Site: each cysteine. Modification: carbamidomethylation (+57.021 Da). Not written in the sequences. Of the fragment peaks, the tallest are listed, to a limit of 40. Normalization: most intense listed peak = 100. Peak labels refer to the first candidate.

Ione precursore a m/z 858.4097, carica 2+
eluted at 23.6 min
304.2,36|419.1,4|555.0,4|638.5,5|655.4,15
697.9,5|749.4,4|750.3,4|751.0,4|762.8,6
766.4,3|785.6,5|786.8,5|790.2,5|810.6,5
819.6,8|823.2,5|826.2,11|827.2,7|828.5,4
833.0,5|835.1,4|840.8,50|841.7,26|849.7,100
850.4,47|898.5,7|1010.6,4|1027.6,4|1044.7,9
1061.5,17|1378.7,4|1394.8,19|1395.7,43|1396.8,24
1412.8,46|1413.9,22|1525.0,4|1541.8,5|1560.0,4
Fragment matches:
* 304.2 = y2
* 419.1 = y3
* 638.5 = y5-NH3
* 655.4 = y5
* 751.0 = y12++
* 766.4 = y6-H2O
* 849.7 = precursor-H2O++
* 898.5 = y7
* 1010.6 = y8-NH3
* 1027.6 = y8
* 1044.7 = b9-NH3
* 1061.5 = b9
* 1394.8 = b12-H2O
* 1395.7 = b12-NH3
* 1396.8 = b12-NH3 M+1
* 1412.8 = b12
* 1413.9 = b12 M+1
* 1541.8 = b13
Assignment: QSGIFRENEHVDER
Est. probability: 99%
PTMs: none | Precursor mass error: +1.5 ppm | Matched intensity: 62% | Bond coverage: 7 of 13 | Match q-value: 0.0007 | Source protein: Large ribosomal subunit assembly factor BipA (bipA, A0A0H3KC48) | Protein positions: 31-44 | Order not shown by the fragments: Q1-S2, G3-R6, N8-E9, H10-V11

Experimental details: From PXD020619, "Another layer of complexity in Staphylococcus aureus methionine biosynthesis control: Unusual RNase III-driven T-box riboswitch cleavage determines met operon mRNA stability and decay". The sample analysed here came from Staphylococcus aureus subsp. aureus str. Newman. The sample: strain: Newman; material: cells; medium: chemically defined medium without methionine; treatment: methionine addition after methionine deprivation; dose: 10 mM methionine; time: 60 min after methionine addition; method: Orbitrap Elite, label-free. Cleavage enzyme: trypsin. Method used for fragmentation: CID. Fragments were measured at unit resolution, so match them within 0.5 m/z.